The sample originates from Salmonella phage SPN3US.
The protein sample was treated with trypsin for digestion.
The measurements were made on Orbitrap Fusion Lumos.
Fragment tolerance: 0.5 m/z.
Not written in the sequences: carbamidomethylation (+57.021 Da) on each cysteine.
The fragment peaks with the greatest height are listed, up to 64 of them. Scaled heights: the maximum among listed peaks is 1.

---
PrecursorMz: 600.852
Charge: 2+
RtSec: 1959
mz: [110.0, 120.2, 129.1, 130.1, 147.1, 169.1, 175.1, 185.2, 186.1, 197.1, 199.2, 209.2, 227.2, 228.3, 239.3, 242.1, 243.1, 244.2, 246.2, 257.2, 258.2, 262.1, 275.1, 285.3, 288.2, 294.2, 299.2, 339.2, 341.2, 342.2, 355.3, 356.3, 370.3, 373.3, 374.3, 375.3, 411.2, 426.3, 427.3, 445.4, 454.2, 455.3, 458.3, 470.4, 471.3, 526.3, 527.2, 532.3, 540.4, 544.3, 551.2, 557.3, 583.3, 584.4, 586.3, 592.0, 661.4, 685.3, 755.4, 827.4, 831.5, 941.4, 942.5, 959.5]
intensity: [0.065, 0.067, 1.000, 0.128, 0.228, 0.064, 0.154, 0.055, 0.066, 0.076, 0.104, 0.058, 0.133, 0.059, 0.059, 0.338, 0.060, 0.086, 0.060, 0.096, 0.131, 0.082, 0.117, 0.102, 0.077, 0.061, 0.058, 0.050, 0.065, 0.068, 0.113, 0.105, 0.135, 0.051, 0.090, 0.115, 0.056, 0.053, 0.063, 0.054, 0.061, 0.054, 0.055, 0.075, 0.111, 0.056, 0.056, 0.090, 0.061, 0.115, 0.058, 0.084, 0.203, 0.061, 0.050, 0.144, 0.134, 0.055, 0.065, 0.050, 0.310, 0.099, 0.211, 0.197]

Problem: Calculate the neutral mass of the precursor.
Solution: First m/z − 1.00728, then × 2: 1199.689 Da.

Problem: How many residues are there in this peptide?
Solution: A total of 11 residues.

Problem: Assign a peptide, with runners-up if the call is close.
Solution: LKQGIESAVQK
Assignment confidence: 99%
Next best: none

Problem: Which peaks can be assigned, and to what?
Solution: 147.1 y1, 275.1 y2, 374.3 y3, 532.3 y5, 661.4 y6, 831.5 y8, 959.5 y9, 544.3 y10^2, 242.1 b2, 370.3 b3, 540.4 b5, 827.4 b8, 129.1 y1-H2O, 257.2 y2-H2O, 941.4 y9-H2O, 942.5 y9-NH3, 471.3 y9-H2O^2, 342.2 a3, 592.0 precursor-H2O^2